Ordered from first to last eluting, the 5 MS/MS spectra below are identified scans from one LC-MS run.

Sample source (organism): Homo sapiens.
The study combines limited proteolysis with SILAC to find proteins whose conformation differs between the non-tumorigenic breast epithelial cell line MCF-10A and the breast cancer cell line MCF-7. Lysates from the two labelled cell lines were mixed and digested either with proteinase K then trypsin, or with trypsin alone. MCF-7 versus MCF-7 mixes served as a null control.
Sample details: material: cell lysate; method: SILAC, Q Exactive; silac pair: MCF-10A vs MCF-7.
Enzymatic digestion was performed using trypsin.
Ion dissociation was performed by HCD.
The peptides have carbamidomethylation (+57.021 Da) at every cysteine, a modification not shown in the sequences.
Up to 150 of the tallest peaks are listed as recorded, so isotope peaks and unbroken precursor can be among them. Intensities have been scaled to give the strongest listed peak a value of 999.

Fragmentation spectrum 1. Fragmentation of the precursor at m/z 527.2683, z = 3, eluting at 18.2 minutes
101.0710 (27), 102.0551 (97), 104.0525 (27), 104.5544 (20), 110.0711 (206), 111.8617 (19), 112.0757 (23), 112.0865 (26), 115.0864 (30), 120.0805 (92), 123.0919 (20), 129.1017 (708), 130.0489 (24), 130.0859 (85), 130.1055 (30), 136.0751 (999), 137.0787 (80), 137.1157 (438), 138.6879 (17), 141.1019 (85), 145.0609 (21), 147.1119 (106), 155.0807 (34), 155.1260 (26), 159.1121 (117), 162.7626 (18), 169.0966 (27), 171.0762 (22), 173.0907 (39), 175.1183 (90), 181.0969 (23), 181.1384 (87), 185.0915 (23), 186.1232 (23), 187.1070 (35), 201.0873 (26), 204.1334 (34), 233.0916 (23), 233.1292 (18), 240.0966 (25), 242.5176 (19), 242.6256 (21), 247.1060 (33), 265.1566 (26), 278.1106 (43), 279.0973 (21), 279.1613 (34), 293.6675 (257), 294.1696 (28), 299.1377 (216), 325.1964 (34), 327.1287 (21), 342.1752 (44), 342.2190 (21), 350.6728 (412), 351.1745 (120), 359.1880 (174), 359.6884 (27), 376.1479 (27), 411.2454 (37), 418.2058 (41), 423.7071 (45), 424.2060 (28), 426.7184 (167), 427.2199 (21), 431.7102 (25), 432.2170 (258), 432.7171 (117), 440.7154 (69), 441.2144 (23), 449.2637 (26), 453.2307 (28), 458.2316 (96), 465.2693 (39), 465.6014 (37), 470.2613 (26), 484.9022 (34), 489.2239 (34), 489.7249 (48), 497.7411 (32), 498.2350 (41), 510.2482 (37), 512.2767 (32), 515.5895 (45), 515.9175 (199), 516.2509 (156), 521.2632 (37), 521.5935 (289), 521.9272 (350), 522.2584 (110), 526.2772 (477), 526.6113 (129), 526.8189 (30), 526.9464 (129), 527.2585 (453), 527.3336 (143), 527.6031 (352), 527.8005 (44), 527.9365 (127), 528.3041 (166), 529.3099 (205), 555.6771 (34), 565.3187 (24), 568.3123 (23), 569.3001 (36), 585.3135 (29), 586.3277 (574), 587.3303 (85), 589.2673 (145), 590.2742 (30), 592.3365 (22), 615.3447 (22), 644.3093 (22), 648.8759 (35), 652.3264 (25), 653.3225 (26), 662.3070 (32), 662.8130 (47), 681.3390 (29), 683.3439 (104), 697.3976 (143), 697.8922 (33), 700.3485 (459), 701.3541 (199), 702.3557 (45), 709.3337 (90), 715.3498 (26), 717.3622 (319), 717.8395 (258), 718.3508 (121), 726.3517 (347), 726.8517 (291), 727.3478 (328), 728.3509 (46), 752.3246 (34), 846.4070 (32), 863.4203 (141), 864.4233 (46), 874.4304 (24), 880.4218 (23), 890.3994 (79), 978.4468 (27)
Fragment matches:
m/z 136.0751: imm(Y)
m/z 129.1017: y1-H2O
m/z 586.3277: y5
m/z 700.3485: b6-NH3
m/z 350.6728: b6-NH3^2
m/z 521.9272: prec-NH3^3 13C
m/z 726.3517: y12^2
m/z 727.3478: y12^2 13C2
m/z 717.3622: b6
m/z 726.8517: y12^2 13C
m/z 521.5935: prec-NH3^3
m/z 717.8395: y12-NH3^2
m/z 432.2170: y7^2
m/z 293.6675: y5^2
m/z 529.3099: y4
m/z 701.3541: b6-NH3 13C
m/z 359.1880: b6^2
m/z 863.4203: y7
m/z 351.1745: b6-NH3^2 13C
m/z 432.7171: y7^2 13C
m/z 522.2584: prec-NH3^3 13C2
m/z 147.1119: y1
m/z 683.3439: y6-NH3
m/z 102.0551: imm(E)
m/z 587.3303: y5 13C
m/z 130.0859: y1-NH3
m/z 137.0787: imm(Y) 13C
m/z 440.7154: b7^2
m/z 489.7249: y8^2
m/z 864.4233: y7 13C
m/z 423.7071: y7-NH3^2
m/z 702.3557: b6-NH3 13C2
m/z 342.1752: y6-NH3^2
m/z 278.1106: internal YN
m/z 521.2632: prec-H2O^3
m/z 569.3001: y5-NH3
m/z 155.0807: internal GP
m/z 489.2239: b8-NH3^2
m/z 325.1964: b3-NH3
m/z 512.2767: y4-NH3
m/z 846.4070: y7-NH3
m/z 497.7411: b8^2
m/z 130.1055: y1-H2O 13C
m/z 585.3135: b5-NH3
m/z 294.1696: y5^2 13C
m/z 424.2060: y7-NH3^2 13C
m/z 169.0966: b2-NH3
m/z 978.4468: y8
m/z 359.6884: b6^2 13C
m/z 376.1479: internal PYD
m/z 112.0865: imm(R-NH3)
m/z 265.1566: y4^2
m/z 431.7102: b7-H2O^2
m/z 880.4218: b7
m/z 441.2144: b7^2 13C
m/z 568.3123: y5-H2O
m/z 186.1232: b2
m/z 644.3093: b11-NH3^2
m/z 279.0973: internal YD
m/z 342.2190: b3
Likeliest peptide: KGRPYDYNGPREK
Posterior probability: 99%

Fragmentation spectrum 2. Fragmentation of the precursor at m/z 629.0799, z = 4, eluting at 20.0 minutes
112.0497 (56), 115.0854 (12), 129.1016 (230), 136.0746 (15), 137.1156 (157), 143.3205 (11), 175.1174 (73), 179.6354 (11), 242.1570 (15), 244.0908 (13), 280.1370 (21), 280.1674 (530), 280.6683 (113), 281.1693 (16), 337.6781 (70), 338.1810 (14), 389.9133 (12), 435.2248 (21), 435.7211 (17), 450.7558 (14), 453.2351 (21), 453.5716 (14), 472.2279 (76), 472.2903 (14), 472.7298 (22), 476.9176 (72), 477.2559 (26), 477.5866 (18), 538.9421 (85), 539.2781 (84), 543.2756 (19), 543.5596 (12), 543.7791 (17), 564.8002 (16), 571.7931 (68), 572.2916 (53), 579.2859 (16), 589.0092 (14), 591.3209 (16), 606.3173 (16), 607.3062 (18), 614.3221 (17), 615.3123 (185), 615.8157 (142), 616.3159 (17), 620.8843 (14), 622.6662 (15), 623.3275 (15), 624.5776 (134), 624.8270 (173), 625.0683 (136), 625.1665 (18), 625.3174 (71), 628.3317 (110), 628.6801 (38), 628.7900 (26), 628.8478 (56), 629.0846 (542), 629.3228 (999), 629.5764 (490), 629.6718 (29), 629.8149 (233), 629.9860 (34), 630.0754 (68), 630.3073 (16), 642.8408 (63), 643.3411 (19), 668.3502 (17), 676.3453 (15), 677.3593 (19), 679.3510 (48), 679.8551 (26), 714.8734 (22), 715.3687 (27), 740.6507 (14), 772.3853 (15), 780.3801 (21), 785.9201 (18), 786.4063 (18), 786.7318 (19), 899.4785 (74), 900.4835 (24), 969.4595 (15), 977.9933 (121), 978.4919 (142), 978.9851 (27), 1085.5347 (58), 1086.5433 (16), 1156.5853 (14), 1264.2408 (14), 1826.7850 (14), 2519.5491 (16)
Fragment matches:
m/z 280.1674: y4^2
m/z 615.3123: y11^2
m/z 624.8270: prec-NH3^4
m/z 615.8157: y11^2 13C
m/z 978.4919: b19^2 13C
m/z 624.5776: prec-H2O^4
m/z 977.9933: b19^2
m/z 280.6683: y4^2 13C
m/z 538.9421: y15^3
m/z 539.2781: y15^3 13C
m/z 472.2279: y8^2
m/z 899.4785: b8
m/z 175.1174: y1
m/z 476.9176: y13^3
m/z 337.6781: y5^2
m/z 571.7931: y10^2
m/z 642.8408: b12^2
m/z 1085.5347: b10
m/z 572.2916: y10^2 13C
m/z 679.3510: y12^2
m/z 715.3687: y13^2 13C
m/z 978.9851: b19^2 13C2
m/z 477.2559: y13^3 13C
m/z 679.8551: y12^2 13C
m/z 900.4835: b8 13C
m/z 714.8734: y13^2
m/z 472.7298: y8^2 13C
m/z 453.2351: y12^3
m/z 543.2756: b10^2
m/z 677.3593: b13-H2O^2
m/z 643.3411: b12^2 13C
m/z 785.9201: b15^2
m/z 477.5866: y13^3 13C2
m/z 543.7791: b10^2 13C
m/z 616.3159: y11^2 13C2
m/z 1086.5433: b10 13C
m/z 281.1693: y4^2 13C2
m/z 969.4595: b19-NH3^2
m/z 338.1810: y5^2 13C
m/z 1156.5853: b11
m/z 453.5716: y12^3 13C
Likeliest peptide: LSIRKEGDGEAKSAKPGDDVRER
Posterior probability: 90%

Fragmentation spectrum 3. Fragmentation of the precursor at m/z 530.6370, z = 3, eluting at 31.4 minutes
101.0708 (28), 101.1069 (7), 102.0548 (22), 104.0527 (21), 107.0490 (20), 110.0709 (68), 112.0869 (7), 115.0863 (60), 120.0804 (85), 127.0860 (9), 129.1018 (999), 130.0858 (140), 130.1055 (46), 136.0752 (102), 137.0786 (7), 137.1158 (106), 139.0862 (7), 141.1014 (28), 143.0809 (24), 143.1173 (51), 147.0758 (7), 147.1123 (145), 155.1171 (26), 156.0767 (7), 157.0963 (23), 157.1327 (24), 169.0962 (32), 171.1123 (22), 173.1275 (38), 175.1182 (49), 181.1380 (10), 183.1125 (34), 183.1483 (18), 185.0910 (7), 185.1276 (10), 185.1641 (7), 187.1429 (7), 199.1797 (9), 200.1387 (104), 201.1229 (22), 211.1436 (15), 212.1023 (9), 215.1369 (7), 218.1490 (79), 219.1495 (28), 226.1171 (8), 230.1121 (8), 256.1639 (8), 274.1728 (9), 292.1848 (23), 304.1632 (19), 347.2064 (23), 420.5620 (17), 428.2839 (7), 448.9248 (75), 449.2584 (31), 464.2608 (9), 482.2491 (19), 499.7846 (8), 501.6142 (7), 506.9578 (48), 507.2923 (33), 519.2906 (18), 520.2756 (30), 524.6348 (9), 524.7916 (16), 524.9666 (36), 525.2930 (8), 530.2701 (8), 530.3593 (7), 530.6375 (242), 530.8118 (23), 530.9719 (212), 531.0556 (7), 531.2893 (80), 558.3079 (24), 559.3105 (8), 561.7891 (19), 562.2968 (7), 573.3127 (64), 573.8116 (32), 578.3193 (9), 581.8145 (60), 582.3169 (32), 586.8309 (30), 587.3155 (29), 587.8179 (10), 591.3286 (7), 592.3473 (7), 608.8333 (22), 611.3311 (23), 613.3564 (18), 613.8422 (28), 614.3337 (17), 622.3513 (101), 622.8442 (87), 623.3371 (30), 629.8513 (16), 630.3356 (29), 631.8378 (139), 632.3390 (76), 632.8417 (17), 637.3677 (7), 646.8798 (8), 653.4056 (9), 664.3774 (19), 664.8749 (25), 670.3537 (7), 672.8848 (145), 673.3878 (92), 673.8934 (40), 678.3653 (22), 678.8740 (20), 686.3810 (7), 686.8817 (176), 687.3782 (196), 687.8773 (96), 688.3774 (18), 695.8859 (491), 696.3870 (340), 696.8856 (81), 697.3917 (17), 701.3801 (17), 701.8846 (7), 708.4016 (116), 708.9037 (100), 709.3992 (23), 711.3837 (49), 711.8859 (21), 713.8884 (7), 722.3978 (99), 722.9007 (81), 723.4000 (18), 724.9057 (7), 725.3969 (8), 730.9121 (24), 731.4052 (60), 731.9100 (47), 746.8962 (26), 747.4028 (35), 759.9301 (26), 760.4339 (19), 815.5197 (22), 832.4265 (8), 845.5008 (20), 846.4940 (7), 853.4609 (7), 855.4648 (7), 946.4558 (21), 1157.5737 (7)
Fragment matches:
m/z 129.1018: y1-H2O
m/z 695.8859: y12^2
m/z 696.3870: y12^2 13C
m/z 530.6375: prec^3
m/z 530.9719: prec^3 13C
m/z 687.3782: y12-NH3^2
m/z 686.8817: b12^2
m/z 147.1123: y1
m/z 130.0858: y1-NH3
m/z 200.1387: b2
m/z 622.3513: y11^2
m/z 722.3978: b13^2
m/z 687.8773: y12-NH3^2 13C
m/z 120.0804: imm(F)
m/z 722.9007: b13^2 13C
m/z 696.8856: y12^2 13C2
m/z 218.1490: y2
m/z 581.8145: b10^2
m/z 506.9578: y13^3
m/z 130.1055: y1-H2O 13C
m/z 524.9666: prec-NH3^3
m/z 183.1125: b2-NH3
m/z 507.2923: y13^3 13C
m/z 582.3169: b10^2 13C
m/z 586.8309: y10^2
m/z 630.3356: b11^2
m/z 613.8422: y11-NH3^2
m/z 759.9301: y13^2
m/z 157.1327: internal LA-CO
m/z 347.2064: b3
m/z 201.1229: y2-NH3
m/z 678.3653: b12-NH3^2
m/z 845.5008: y7
m/z 760.4339: y13^2 13C
m/z 183.1483: internal PL-CO
m/z 723.4000: b13^2 13C2
m/z 688.3774: y12-NH3^2 13C2
m/z 613.3564: b6-H2O
m/z 697.3917: y12^2 13C3
m/z 614.3337: b6-NH3
m/z 524.7916: b9^2
m/z 211.1436: internal PL
m/z 185.1276: internal LA
m/z 464.2608: y12^3
m/z 524.6348: prec-H2O^3
m/z 212.1023: internal NP
m/z 578.3193: y10-NH3^2
m/z 525.2930: b9^2 13C
m/z 428.2839: y4
m/z 112.0869: imm(R-NH3)
m/z 101.1069: imm(K)
m/z 713.8884: b13-NH3^2
Likeliest peptide: AKFAGRNFRNPLAK
Posterior probability: 99%

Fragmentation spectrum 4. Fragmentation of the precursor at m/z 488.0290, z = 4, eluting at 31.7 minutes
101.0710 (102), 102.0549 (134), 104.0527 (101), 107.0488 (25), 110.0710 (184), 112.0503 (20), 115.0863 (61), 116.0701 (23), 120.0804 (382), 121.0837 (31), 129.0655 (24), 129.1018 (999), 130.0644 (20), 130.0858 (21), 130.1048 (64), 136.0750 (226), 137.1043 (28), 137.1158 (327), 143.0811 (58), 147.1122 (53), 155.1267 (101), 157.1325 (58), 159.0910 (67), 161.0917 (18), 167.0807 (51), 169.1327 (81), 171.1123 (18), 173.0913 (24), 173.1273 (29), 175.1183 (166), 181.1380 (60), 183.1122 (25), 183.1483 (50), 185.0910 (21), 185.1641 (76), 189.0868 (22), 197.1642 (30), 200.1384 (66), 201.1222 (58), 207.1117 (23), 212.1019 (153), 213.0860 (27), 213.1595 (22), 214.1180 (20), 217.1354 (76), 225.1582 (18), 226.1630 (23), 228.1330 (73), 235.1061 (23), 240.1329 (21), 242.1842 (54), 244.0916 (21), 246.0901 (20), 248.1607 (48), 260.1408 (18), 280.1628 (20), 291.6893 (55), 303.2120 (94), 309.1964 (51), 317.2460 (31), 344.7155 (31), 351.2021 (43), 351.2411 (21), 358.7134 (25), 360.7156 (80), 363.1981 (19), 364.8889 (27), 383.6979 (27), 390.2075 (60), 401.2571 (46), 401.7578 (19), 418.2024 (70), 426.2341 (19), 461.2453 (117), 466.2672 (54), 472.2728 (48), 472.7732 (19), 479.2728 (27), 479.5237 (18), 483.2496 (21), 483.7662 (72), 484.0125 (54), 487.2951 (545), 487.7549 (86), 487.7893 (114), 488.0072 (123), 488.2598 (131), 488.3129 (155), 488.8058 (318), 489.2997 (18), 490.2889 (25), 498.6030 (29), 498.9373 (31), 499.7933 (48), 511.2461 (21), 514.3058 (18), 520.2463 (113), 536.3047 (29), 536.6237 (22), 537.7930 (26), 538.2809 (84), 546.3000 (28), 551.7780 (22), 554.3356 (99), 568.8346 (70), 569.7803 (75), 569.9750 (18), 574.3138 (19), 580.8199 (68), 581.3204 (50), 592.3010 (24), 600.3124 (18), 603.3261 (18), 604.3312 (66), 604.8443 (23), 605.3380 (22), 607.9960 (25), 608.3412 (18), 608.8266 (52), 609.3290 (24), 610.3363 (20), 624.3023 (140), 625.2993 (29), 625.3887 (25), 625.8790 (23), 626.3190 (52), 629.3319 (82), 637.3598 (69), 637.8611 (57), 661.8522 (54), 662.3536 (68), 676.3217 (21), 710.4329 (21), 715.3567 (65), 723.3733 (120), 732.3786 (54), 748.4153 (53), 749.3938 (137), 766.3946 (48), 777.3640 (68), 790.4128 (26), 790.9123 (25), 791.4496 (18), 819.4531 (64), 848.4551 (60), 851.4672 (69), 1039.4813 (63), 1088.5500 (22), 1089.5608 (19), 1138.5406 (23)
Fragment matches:
m/z 136.0750: imm(Y)
m/z 175.1183: y1
m/z 624.3023: y5
m/z 723.3733: y6
m/z 461.2453: y4
m/z 101.0710: imm(Q)
m/z 483.7662: prec-NH3^4
m/z 851.4672: y7
m/z 662.3536: y11^2 13C
m/z 159.0910: imm(W)
m/z 604.3312: y10^2
m/z 390.2075: y3
m/z 661.8522: y11^2
m/z 484.0125: prec-NH3^4 13C
m/z 242.1842: b2
m/z 364.8889: y9^3
m/z 790.4128: y13^2
m/z 790.9123: y13^2 13C
m/z 490.2889: y8^2
m/z 426.2341: y7^2
m/z 363.1981: b6-NH3^2
m/z 225.1582: b2-NH3
m/z 569.9750: y14^3
Likeliest peptide: KLKAWN(deam)DIKKVYASQR
Posterior probability: 99%

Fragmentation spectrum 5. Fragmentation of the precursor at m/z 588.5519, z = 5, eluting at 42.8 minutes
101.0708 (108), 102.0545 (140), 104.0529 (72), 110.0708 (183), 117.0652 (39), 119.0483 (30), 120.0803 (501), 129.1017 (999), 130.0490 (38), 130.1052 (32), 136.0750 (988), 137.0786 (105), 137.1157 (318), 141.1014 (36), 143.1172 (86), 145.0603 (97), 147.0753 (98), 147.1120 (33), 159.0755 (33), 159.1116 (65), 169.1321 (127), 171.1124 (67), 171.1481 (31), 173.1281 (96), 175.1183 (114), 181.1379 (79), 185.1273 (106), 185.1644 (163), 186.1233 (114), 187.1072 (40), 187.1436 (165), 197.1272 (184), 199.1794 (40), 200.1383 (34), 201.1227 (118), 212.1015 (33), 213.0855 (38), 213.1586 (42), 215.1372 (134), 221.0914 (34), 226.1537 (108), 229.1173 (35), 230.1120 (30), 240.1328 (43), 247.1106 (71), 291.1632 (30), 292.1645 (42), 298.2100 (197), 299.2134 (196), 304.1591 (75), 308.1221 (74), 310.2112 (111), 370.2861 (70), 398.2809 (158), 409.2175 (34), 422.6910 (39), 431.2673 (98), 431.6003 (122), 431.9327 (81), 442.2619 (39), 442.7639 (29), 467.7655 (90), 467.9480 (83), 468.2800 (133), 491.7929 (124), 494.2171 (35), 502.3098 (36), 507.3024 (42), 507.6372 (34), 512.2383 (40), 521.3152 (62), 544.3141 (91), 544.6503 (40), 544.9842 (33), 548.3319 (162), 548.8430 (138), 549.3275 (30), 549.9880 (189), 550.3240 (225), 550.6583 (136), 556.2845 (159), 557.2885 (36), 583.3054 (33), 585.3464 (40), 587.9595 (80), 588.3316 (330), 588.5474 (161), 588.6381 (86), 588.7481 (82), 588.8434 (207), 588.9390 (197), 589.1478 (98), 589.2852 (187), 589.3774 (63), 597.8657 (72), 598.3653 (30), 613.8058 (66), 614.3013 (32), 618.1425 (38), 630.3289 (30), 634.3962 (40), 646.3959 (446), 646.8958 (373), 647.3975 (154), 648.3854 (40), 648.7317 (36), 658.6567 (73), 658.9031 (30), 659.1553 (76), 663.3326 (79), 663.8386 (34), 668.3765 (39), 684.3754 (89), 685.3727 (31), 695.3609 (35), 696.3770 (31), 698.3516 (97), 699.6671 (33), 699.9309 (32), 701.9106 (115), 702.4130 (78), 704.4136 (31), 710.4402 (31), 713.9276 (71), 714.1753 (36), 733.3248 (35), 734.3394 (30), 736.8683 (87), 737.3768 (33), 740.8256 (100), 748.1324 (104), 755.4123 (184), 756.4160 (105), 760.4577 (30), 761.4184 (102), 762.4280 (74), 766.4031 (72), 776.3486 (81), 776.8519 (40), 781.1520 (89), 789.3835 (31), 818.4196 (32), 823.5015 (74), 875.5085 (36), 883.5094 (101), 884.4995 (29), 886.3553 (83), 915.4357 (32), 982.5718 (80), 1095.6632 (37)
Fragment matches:
m/z 136.0750: imm(Y)
m/z 120.0803: imm(F)
m/z 646.3959: y11^2
m/z 646.8958: y11^2 13C
m/z 550.3240: b15^3 13C
m/z 549.9880: b15^3
m/z 755.4123: y6
m/z 548.3319: y9^2
m/z 588.5474: prec^5
m/z 556.2845: y4
m/z 647.3975: y11^2 13C2
m/z 550.6583: b15^3 13C2
m/z 491.7929: y8^2
m/z 431.6003: y11^3 13C
m/z 701.9106: y12-NH3^2
m/z 175.1183: y1
m/z 310.2112: internal PVI
m/z 101.0708: imm(Q)
m/z 756.4160: y6 13C
m/z 137.0786: imm(Y) 13C
m/z 883.5094: y7
m/z 431.2673: y11^3
m/z 698.3516: b6
m/z 145.0603: b2
m/z 684.3754: y5
m/z 588.7481: prec^5 13C
m/z 431.9327: y11^3 13C2
m/z 982.5718: y8
m/z 702.4130: y12-NH3^2 13C
m/z 308.1221: b3
m/z 597.8657: y10^2
m/z 507.3024: b14^3
m/z 117.0652: a2
m/z 442.2619: y7^2
m/z 1095.6632: y9
m/z 557.2885: y4 13C
m/z 507.6372: b14^3 13C
m/z 409.2175: y3
m/z 685.3727: y5 13C
m/z 760.4577: b14^2
m/z 598.3653: y10^2 13C
m/z 442.7639: y7^2 13C
Likeliest peptide: SGYYKVLGKGKLPKQPVIVKAKFFSR
Posterior probability: 99%